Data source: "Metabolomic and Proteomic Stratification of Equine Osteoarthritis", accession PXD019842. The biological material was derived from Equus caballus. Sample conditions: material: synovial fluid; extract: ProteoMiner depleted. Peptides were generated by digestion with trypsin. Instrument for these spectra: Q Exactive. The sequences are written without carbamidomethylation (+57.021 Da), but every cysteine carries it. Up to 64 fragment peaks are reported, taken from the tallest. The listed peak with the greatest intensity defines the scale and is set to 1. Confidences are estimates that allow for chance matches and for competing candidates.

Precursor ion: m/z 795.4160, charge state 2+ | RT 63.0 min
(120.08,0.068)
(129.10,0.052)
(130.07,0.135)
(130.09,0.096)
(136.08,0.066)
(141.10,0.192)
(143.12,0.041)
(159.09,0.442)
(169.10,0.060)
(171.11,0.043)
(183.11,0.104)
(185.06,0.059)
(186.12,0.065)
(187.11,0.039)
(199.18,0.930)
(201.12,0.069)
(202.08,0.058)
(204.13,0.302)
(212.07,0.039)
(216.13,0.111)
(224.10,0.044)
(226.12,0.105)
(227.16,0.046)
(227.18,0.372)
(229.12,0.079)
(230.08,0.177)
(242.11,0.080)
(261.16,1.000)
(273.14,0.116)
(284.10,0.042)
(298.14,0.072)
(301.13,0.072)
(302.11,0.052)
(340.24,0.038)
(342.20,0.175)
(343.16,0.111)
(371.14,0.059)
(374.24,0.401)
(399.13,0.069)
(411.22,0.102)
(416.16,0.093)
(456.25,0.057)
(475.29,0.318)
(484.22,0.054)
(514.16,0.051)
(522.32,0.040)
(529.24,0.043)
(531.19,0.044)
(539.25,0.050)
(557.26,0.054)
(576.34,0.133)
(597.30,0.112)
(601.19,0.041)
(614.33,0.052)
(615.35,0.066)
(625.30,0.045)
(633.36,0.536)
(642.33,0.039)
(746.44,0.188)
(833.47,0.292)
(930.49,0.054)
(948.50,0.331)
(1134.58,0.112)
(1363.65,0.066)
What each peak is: none
Peptide call: unknown
Observed mass: 1588.817 Da